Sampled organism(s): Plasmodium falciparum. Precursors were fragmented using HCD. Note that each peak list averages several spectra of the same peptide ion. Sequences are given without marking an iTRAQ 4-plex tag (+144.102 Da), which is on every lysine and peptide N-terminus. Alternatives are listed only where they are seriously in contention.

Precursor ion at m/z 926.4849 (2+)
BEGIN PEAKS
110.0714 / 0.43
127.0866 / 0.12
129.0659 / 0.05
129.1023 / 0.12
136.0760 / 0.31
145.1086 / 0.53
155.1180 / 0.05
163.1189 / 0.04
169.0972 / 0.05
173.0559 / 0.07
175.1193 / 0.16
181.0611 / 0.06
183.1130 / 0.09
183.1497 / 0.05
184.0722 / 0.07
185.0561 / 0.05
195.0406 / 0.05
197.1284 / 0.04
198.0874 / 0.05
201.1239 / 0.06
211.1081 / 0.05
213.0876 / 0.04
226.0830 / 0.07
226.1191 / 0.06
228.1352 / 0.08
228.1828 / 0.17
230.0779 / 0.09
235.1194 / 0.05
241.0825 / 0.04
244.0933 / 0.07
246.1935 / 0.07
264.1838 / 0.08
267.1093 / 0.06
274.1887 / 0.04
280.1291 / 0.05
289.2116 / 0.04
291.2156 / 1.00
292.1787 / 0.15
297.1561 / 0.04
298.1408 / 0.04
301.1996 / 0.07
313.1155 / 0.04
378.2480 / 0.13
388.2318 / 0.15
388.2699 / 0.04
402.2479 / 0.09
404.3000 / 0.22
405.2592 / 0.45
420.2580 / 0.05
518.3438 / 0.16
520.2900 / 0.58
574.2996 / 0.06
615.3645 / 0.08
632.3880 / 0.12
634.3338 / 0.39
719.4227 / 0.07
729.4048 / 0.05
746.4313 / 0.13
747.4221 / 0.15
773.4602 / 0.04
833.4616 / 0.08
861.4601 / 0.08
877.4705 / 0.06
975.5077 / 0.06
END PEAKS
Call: FLDNLNNMNNLNK - 0.99
Theoretical neutral mass: 1850.9553 Da; Share of listed intensity explained: 57%
Identified fragments: tag ion (145.1086); internal NL (228.1352); internal DN (230.0779); a1+ (264.1838); y1-NH3+ (274.1887); y1+ (291.2156); b1+ (292.1787); y2-NH3+ (388.2318); b2+ (405.2592); y3+ (518.3438); b3+ (520.2900); y4-NH3+ (615.3645); y4+ (632.3880); b4+ (634.3338); a5+ (719.4227); b5-H2O+ (729.4048); y5+ (746.4313); b5+ (747.4221); a6+ (833.4616); b6+ (861.4601); y6+ (877.4705); b7+ (975.5077)